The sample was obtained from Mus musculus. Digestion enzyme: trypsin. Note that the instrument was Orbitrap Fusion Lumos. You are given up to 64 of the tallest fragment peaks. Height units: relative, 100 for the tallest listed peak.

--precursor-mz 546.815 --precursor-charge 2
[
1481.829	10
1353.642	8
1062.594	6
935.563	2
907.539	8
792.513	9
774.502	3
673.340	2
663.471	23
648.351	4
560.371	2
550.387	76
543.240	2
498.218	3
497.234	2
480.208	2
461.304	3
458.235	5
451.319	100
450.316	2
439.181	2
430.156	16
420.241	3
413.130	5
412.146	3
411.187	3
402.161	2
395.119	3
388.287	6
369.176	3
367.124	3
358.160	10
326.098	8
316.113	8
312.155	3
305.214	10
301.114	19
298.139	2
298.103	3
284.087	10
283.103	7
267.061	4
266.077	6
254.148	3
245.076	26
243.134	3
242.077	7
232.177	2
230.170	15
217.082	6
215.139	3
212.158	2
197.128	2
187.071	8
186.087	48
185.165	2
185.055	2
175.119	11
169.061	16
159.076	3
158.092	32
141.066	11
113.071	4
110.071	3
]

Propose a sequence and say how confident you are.
NADELVK[+304.2071] (prob. 98%)

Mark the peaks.
158.09 a2
159.08 internal AD-CO
169.06 b2-NH3
186.09 b2
187.07 internal AD
215.14 internal EL-CO
217.08 internal DE-CO
243.13 internal EL
245.08 internal DE
283.10 b3-H2O
284.09 b3-NH3
298.10 internal ADE-H2O
301.11 b3
305.21 tag ion
316.11 internal ADE
358.16 internal DEL
402.16 a4
412.15 b4-H2O
413.13 b4-NH3
430.16 b4
451.32 y1
543.24 b5
550.39 y2
663.47 y3
774.50 y4-H2O
792.51 y4
907.54 y5

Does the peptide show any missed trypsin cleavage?
Missed sites: 0.

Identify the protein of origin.
T-complex protein 1 subunit alpha (Tcp1, P11983), residues 103 to 109.

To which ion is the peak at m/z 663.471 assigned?
Peak at m/z 663.471, assigned y3: the last 3 residues (LVK), charge 1+.

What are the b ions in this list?
b2, b3, b4 and b5.